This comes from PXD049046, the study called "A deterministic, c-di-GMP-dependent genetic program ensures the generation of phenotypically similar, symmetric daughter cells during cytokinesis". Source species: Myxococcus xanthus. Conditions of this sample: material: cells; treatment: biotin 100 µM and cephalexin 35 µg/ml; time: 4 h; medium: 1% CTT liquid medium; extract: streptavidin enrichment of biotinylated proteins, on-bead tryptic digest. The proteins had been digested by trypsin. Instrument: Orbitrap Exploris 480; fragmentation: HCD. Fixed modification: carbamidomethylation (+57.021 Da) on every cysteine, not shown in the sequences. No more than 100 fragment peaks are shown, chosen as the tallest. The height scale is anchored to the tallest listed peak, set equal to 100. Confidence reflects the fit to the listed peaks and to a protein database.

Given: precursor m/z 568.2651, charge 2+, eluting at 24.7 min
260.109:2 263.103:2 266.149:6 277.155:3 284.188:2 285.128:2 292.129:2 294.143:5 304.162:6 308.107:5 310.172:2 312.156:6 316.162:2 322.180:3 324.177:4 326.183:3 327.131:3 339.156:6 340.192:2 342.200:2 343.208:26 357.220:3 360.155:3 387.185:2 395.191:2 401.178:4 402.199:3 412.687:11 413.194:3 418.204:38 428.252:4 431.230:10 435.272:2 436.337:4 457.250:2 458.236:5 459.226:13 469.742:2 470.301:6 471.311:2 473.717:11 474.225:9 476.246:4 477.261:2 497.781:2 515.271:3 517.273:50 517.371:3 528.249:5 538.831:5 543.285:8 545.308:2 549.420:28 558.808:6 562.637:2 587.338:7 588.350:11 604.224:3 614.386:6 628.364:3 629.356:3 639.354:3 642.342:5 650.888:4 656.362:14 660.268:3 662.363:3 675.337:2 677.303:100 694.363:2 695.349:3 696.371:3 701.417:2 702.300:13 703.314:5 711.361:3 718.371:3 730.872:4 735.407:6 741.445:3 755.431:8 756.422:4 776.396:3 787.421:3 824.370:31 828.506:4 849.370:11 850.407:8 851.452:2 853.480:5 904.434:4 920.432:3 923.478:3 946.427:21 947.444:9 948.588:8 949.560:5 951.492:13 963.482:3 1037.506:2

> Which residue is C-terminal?
R = arginine.

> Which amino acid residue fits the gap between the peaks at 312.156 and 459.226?
gap=147.070; residue=phenylalanine (F); residue mass=147.068

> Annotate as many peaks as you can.
m/z 304.162: y2
m/z 418.204: y3
m/z 517.273: y4
m/z 677.303: y5
m/z 339.156: y5 2+
m/z 824.370: y6
m/z 412.687: y6 2+
m/z 312.156: b3
m/z 459.226: b4
m/z 401.178: y3-NH3
m/z 660.268: y5-NH3
m/z 920.432: y7-NH3
m/z 294.143: b3-H2O
m/z 431.230: a4

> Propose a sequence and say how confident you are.
#1 [Gln->pyro-Glu]-QSLFCVNER (confidence 98%)
Another precursor seems to contribute: GEKIDIVPFDEDPAR (3+, m/z 567.62): y3 343.208, b4 428.252, y4 458.236, b6 656.362, b7 755.431, y7 849.370, y8 946.427